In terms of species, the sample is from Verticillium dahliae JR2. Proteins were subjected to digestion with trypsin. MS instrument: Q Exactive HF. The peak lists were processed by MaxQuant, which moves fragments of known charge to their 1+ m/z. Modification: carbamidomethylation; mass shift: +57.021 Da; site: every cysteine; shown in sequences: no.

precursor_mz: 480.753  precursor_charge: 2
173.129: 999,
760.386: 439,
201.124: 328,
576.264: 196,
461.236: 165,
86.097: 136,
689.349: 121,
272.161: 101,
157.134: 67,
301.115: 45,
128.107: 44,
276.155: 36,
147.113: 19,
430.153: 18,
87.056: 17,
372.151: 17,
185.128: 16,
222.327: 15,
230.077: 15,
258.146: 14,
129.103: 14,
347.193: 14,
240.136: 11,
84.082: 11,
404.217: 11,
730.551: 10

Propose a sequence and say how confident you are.
SIAIDGGAEK - 99%

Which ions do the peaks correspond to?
[(147.113, "y1"), (276.155, "y2"), (347.193, "y3"), (404.217, "y4"), (461.236, "y5"), (576.264, "y6"), (689.349, "y7"), (760.386, "y8"), (201.124, "b2"), (272.161, "b3"), (129.103, "y1-H2O"), (258.146, "y2-H2O"), (173.129, "a2"), (157.134, "IA-CO internal"), (185.128, "IA internal"), (230.077, "DGG internal"), (301.115, "DGGA internal"), (84.082, "imm(K-NH3)"), (86.097, "imm(L/I)")]

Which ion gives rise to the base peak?
The m/z 173.129 peak is a2, meaning the first 2 residues (SI), charge 1+, minus CO.

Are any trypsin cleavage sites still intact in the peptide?
Missed sites: 0.